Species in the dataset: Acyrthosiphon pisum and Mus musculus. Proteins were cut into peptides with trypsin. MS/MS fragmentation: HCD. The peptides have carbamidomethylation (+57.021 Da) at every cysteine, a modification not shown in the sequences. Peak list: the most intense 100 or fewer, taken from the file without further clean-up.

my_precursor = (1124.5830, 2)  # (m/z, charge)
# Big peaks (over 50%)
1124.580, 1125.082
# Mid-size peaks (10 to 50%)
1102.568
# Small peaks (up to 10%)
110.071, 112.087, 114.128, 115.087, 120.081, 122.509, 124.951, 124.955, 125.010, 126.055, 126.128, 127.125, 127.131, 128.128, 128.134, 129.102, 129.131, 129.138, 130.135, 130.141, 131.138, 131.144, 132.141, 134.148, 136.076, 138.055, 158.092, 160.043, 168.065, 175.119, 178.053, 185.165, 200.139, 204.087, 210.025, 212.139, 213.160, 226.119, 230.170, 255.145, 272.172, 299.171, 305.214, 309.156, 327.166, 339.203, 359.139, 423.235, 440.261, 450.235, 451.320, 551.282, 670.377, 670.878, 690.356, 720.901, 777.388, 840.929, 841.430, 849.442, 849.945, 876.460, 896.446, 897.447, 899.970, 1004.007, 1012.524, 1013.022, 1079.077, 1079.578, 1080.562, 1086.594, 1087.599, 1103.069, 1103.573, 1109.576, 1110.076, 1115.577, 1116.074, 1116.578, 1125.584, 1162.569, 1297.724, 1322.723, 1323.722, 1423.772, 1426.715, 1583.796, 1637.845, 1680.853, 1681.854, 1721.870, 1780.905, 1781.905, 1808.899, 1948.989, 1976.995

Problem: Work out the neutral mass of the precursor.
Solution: (m/z − 1.00728) × 2 = 2247.151 Da.

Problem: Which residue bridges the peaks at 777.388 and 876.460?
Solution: Between the peaks lies a gap of 99.072, matching valine (V), for which the residue mass is 99.068.

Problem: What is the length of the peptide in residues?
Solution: 20 residues.

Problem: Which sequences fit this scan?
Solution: (pyro)-QLPQTPCTPRPLVSYSPAPR (0.99)

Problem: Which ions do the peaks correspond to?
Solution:
imm R-NH3: 112.087
imm Y: 136.076
y1-NH3: 158.092
y1: 175.119
y2-NH3: 255.145
y2: 272.172
internal PQT-H2O: 309.156
internal PQT: 327.166
internal LPQ: 339.203
internal TPC: 359.139
y4-NH3: 423.235
y4: 440.261
b4: 450.235
b5: 551.282
y12++: 670.377
y12++ isotope: 670.878
y6: 690.356
y13++: 720.901
y7: 777.388
y15-NH3++: 840.929
y15-NH3++ isotope: 841.430
y15++: 849.442
y15++ isotope: 849.945
y8: 876.460
b16-NH3++: 896.446
y16++: 899.970
y18-NH3++: 1004.007
y18++: 1012.524
y18++ isotope: 1013.022
y10: 1086.594
y10 isotope: 1087.599
p-H2O++: 1115.577
p-H2O++ isotope: 1116.074
p-H2O++ 2nd isotope: 1116.578
p++: 1124.580
p++ isotope: 1125.082
p++ 2nd isotope: 1125.584
b10: 1162.569
y12-NH3: 1322.723
y12-NH3 isotope: 1323.722
y13-NH3: 1423.772
y14-NH3: 1583.796
y15-NH3: 1680.853
y15-NH3 isotope: 1681.854
b15: 1721.870
y16-H2O: 1780.905
y16-H2O isotope: 1781.905
b16: 1808.899
a18: 1948.989
b18: 1976.995